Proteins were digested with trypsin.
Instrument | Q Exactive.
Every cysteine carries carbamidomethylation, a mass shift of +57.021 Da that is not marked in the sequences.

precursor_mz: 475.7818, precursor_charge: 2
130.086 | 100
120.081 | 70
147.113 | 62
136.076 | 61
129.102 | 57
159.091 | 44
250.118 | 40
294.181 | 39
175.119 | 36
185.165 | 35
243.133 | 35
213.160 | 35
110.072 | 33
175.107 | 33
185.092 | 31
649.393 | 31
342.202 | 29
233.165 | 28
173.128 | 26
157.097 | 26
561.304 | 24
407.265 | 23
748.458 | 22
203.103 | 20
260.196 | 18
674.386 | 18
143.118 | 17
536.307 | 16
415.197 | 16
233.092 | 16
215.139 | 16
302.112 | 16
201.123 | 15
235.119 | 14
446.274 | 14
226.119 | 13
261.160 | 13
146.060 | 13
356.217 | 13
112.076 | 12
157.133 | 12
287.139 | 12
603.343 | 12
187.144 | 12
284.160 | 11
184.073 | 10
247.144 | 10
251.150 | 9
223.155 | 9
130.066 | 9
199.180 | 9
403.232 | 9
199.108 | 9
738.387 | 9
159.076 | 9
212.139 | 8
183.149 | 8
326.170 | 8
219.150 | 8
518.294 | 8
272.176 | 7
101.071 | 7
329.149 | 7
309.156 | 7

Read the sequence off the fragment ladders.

The precursor ion at m/z 475.7818 carries charge 2+, so its neutral mass is 949.549 Da.

y series read C-terminus first; origin at water plus a proton (19.018):
y1 147.113: +128.095 = K
y2 294.181: +147.068 = F
y3 407.265: +113.084 = L/I
y4 536.307: +129.042 = E
y5 649.393: +113.086 = L/I
y6 748.458: +99.065 = V
What is left from the last y ion to MH+: 202.10 = possibly T + T

What the steps support is <202.10>VLELFK; they leave the rest open. Each L may be isoleucine.

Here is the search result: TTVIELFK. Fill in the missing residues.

202.10 Da is TT, whose residues add up to 202.095.
The whole peptide comes to 949.548 Da, against 949.549 measured.

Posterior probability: 99%
Peak identities:
120.081	imm. F
129.102	y1-H2O
130.086	y1-NH3
147.113	y1
175.107	a2
185.092	b2-H2O
203.103	b2
284.160	b3-H2O
294.181	y2
342.202	int(VIE)
356.217	int(IEL)
407.265	y3
518.294	y4-H2O
536.307	y4
649.393	y5
748.458	y6